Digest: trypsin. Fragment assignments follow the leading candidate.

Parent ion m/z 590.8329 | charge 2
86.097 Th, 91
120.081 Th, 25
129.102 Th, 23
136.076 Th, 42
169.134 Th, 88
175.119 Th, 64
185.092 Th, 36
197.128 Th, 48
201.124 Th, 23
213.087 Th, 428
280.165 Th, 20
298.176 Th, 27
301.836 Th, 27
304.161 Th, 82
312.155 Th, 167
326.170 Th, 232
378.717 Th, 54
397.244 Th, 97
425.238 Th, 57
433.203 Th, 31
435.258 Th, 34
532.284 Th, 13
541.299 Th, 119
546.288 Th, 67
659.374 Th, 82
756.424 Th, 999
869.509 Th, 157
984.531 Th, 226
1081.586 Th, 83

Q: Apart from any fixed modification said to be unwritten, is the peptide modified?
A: No, nothing to report.

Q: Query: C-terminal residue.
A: Residue: arginine (R).

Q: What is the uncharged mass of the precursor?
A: The m/z less the proton mass (1.00728), all multiplied by 2, is 1179.651 Da.

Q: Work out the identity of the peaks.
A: 86.097 [imm. L/I], 169.134 [a2], 175.119 [y1], 185.092 [int. PD-CO], 197.128 [b2], 213.087 [int. PD], 304.161 [y2], 312.155 [b3], 326.170 [int. PDL], 378.717 [y6++], 397.244 [a4], 425.238 [b4], 433.203 [y3], 435.258 [y7++], 541.299 [y9++], 546.288 [y4], 659.374 [y5], 756.424 [y6], 869.509 [y7], 984.531 [y8], 1081.586 [y9]

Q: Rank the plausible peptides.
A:
- VPDLPLLEER - 99%

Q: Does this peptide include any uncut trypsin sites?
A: Missed cleavages: none.